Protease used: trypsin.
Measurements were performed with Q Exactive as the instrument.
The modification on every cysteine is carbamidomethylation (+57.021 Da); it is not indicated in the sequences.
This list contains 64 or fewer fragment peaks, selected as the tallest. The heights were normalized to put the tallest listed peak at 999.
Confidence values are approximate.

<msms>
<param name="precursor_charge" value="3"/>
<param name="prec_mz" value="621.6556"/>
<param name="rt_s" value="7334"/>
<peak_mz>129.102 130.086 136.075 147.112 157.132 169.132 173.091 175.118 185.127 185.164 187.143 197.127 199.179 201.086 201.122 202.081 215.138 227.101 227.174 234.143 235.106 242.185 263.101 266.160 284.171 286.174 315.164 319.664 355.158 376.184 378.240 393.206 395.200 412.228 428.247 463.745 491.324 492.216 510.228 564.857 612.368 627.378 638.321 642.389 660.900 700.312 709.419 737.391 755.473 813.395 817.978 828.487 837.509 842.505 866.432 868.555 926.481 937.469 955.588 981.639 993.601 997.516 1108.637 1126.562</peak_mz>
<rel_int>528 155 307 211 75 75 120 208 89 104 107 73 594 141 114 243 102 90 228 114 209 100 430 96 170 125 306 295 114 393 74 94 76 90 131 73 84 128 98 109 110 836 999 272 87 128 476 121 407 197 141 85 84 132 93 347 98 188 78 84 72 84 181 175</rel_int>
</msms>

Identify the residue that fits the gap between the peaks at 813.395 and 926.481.
The spacing of 113.086 matches leucine or isoleucine (L/I), whose residue mass is 113.084.

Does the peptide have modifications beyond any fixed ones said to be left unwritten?
Modifications to report: none.

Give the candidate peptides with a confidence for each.
  NPFFHGIIAEVPEQHK (confidence 0.99)

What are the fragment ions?
638.321 [y5], 129.102 [y1-H2O], 319.664 [y5^2], 147.112 [y1], 813.395 [b7], 937.469 [y8], 1126.562 [b10], 284.171 [y2], 130.086 [y1-NH3], 492.216 [int PEQH], 700.312 [b6], 737.391 [y6], 355.158 [int PEQ], 926.481 [b8], 266.160 [y2-H2O], 866.432 [y7], 412.228 [y3], 997.516 [b9], 395.200 [y3-NH3], 463.745 [b8^2]